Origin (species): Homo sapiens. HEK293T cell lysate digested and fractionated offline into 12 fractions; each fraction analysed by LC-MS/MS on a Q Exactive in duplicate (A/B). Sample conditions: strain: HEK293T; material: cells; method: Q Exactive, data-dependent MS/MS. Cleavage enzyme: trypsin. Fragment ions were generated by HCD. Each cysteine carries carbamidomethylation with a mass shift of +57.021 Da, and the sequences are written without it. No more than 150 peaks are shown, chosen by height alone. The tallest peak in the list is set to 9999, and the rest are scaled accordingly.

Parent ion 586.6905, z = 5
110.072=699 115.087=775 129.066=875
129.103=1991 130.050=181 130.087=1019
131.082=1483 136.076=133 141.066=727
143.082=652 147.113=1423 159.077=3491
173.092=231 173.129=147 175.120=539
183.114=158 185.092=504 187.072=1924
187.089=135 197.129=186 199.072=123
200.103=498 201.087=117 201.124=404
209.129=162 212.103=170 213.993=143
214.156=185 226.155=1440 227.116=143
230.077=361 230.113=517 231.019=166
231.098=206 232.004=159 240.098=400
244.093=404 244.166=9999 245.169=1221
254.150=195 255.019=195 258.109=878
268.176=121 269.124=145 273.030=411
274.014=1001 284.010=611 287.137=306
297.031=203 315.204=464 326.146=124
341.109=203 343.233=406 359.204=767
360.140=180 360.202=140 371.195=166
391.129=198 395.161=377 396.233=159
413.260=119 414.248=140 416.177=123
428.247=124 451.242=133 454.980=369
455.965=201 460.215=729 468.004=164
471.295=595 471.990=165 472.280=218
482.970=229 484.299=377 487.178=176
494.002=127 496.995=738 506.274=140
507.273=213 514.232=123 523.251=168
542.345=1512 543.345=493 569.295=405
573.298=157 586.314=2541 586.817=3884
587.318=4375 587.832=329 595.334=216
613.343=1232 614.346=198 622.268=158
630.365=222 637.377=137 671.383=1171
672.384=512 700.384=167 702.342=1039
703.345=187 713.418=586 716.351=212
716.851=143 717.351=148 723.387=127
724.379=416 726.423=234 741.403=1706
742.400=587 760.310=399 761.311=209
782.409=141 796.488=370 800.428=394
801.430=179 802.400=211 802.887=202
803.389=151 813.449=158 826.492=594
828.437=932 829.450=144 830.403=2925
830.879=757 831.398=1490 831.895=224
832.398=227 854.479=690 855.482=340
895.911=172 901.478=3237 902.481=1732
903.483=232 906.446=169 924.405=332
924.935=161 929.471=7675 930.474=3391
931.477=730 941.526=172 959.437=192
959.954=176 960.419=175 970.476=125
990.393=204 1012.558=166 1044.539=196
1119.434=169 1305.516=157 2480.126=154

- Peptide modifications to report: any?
  Negative.

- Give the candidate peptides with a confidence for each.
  {"KRQAEQLSAAGEGGDAGRMDTEEARPAK": "99%"}

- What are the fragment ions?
  y8 (901.478), y1-18 (129.103), y8 isotope (902.481), b6 (741.403), y5 (542.345), y1 (147.113), b5 (613.343), y6 (671.383), y1-17 (130.087), int AGE (258.109), y16^2 (830.879), b7 (854.479), a7 (826.492), b6 isotope (742.400), int SAA (230.113), y6 isotope (672.384), int AAG (200.103), y5 isotope (543.345), y3 (315.204), b6-17 (724.379), int GEG (244.093), y2-17 (201.124), int AGE-18 (240.098), y7 (800.428), b4 (484.299), int GGD (230.077), b7 isotope (855.482), int SAAG (287.137), y8 2nd isotope (903.483), b5-18 (595.334), y13^2 (716.351), b5 isotope (614.346), y19^2 (959.437), int TEE (360.140), y7 isotope (801.430), b8 (941.526), int SAA-18 (212.103), int EQL (371.195), b9 (1012.558), b3-17 (396.233), y13^2 2nd isotope (717.351), y13^2 isotope (716.851), y7-18 (782.409), y8^2 (451.242), b6-18 (723.387), b2-17 (268.176), b3 (413.260)

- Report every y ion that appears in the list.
  y1, y3, y5, y6, y7, y8, y13, y16 and y19.